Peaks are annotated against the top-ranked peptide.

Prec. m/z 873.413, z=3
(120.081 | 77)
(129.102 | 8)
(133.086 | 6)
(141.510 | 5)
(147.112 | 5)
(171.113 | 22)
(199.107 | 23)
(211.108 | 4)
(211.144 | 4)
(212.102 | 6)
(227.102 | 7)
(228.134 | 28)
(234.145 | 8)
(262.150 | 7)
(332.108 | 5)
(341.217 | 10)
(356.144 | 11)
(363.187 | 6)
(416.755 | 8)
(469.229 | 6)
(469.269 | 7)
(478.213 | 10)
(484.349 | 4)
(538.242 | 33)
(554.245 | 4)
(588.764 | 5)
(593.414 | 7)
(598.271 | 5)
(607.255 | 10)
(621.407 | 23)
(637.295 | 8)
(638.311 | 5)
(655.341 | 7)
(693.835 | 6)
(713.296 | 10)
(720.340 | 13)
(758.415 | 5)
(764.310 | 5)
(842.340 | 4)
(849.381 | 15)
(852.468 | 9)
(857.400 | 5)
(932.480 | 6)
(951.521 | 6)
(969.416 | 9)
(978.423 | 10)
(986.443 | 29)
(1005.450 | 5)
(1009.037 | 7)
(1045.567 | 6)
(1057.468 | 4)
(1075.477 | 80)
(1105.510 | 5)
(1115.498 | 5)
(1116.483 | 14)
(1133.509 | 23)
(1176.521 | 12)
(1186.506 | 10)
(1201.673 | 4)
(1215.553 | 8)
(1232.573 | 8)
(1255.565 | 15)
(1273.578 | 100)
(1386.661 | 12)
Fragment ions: 147.112 y1 | 234.145 y2 | 363.187 y3 | 478.213 y4 | 607.255 y5 | 720.340 y6 | 849.381 y7 | 978.423 y8 | 1075.477 y9 | 538.242 y9^2 | 1176.521 y10 | 588.764 y10^2 | 1273.578 y11 | 637.295 y11^2 | 1386.661 y12 | 693.835 y12^2 | 228.134 b2 | 341.217 b3 | 655.341 b6 | 857.400 b8 | 986.443 b9 | 1133.509 b10 | 1232.573 b11 | 129.102 y1-H2O | 1057.468 y9-H2O | 1255.565 y11-H2O | 211.108 b2-NH3 | 638.311 b6-NH3 | 969.416 b9-NH3 | 1115.498 b10-H2O | 1116.483 b10-NH3 | 1215.553 b11-NH3 | 1105.510 a10 | 171.113 PT-CO internal | 199.107 PT internal | 211.144 LP internal | 227.102 PE internal | 332.108 ESD internal | 356.144 PEE internal | 469.229 PEEL internal | 554.245 PTPEE internal | 598.271 PEELE internal | 713.296 PEELED internal | 120.081 F immonium
Likeliest peptide: LNIQGESDEFVLPTPEELEDESK - 0.99
Mods: none; Chemical formula: C113H176N26O45; Matched intensity: 83%; Cleavages seen: 18 of 22; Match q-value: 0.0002; Protein: 3'-phosphate/5'-hydroxy nucleic acid ligase (AXG93_93s1330, A0A176WT43); Location: 275-297; Organism: Marchantia polymorpha

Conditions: Species sampled: Marchantia polymorpha. The peptides result from digestion with trypsin. MS instrument: Orbitrap Exploris 480 | fragmentation: HCD.